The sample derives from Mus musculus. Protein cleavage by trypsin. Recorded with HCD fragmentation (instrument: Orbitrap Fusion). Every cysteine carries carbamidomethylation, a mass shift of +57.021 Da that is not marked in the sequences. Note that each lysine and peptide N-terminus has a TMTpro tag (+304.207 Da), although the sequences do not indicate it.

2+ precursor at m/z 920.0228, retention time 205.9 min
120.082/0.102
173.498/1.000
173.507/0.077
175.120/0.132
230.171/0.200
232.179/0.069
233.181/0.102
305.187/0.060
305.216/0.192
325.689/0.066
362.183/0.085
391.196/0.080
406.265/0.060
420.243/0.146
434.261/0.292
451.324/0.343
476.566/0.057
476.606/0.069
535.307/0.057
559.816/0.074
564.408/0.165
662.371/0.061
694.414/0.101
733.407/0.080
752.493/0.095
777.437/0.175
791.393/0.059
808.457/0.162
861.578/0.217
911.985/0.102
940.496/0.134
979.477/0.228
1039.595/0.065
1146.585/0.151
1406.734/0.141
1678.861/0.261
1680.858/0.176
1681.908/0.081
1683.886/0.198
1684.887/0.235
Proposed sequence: ETLEYFSTLK
Posterior probability: 99%
Modifications: only the fixed ones | Theoretical neutral mass: 1838.0323 Da | Mass error: -0.7 ppm | Explained intensity: 26% | Backbone bonds with an ion: 7 of 9 | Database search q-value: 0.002 | Protein's organism: Mus musculus | Observed mass: 1838.031 Da | Order not fixed by the main ion series: L3-E4, S7-T8
Annotation:
120.082 → imm(F)
305.216 → whole tag
406.265 → a_1
434.261 → b_1
451.324 → y_1
535.307 → b_2
564.408 → y_2
752.493 → y_4
777.437 → b_4
940.496 → b_5